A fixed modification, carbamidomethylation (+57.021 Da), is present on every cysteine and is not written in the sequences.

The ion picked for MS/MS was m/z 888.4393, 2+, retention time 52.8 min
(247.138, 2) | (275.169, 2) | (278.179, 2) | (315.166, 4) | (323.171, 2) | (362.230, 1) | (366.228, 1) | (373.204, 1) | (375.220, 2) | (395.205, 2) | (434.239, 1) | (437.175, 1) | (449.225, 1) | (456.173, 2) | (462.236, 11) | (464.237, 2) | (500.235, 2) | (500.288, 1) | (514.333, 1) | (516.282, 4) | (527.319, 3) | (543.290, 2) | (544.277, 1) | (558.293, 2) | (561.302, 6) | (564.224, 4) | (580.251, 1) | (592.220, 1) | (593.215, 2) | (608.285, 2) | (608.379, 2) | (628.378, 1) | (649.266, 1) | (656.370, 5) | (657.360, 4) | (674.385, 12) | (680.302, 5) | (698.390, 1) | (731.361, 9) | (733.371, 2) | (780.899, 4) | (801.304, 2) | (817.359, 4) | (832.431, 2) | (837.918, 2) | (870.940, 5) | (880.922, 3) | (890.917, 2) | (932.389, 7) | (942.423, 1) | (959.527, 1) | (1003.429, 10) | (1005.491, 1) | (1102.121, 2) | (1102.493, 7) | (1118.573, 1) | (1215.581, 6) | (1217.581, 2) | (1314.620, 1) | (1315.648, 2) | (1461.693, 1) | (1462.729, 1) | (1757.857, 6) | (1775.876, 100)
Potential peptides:
* NTVFVIVADHCASSAGK, almost certain, 99%
Mods: only the fixed ones
Molecular formula: C76H122N22O25S
Intensity explained: 72%
Backbone bonds with an ion: 10 of 16
Precursor neutral mass: 1774.864 Da
Order taken from the database: N1-T2, C11-S14, A15-K17
What each peak is:
mz,ion
275.169,y3
680.302,y7
817.359,y8
932.389,y9
1003.429,y10
1102.493,y11
1215.581,y12
608.285,y12(2+)
1461.693,y14
731.361,y14(2+)
780.899,y15(2+)
315.166,b3
462.236,b4
561.302,b5
674.385,b6
959.527,b9
543.290,b5-H2O
544.277,b5-NH3
656.370,b6-H2O
657.360,b6-NH3
434.239,a4
1775.876,precursor

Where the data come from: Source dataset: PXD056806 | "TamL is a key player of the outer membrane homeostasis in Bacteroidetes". Sample source (organism): Flavobacterium johnsoniae. Proteolysis: trypsin. MS instrument: timsTOF Pro.